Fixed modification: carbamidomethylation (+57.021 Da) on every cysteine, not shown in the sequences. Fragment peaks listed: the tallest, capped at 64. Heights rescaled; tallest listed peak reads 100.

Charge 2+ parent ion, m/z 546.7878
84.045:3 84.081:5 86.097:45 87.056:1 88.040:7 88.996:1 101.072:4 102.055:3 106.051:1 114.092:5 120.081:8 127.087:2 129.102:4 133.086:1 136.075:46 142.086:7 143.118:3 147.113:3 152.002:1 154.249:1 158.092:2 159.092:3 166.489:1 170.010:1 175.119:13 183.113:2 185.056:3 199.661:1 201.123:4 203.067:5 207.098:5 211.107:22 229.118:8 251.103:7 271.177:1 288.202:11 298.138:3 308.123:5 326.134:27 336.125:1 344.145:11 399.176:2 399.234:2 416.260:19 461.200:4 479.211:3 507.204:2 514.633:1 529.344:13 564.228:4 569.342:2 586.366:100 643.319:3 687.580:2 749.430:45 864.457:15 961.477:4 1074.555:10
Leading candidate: (fo)-LSDYGLQLR
Conf.: favoured
Other candidates: LS(fo)DYGLQLR (outside chance)
Taxon: Pseudomonas aeruginosa
Peak assignments for the leading candidate: 84.05 imm Q-NH3 | 86.10 imm L/I | 88.04 imm D | 101.07 imm Q | 114.09 a(1) | 136.08 imm Y | 142.09 b(1) | 158.09 y(1)-NH3 | 175.12 y(1) | 185.06 internal SD-H2O | 201.12 a(2) | 203.07 internal SD | 211.11 b(2)-H2O | 229.12 b(2) | 271.18 y(2)-NH3 | 288.20 y(2) | 326.13 b(3)-H2O | 344.15 b(3) | 399.23 y(3)-NH3 | 416.26 y(3) | 479.21 a(4) | 507.20 b(4) | 529.34 y(4) | 564.23 b(5) | 569.34 y(5)-NH3 | 586.37 y(5) | 749.43 y(6) | 864.46 y(7)

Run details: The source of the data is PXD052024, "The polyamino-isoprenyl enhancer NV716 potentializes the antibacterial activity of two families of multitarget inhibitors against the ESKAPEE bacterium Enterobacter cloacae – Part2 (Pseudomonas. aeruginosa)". This sample is of Pseudomonas aeruginosa BWHPSA046 origin. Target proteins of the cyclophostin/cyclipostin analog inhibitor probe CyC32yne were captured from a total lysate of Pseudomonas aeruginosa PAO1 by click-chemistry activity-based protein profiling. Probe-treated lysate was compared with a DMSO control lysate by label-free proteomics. Conditions of this sample: strain: PAO1; material: total cell lysate; extract: streptavidin enrichment of desthiobiotin-clicked proteins. Enzyme: trypsin. Instrument of acquisition: Q Exactive Plus. Peaks come from MaxQuant's processed lists, in which most multiply charged fragments are given as 1+.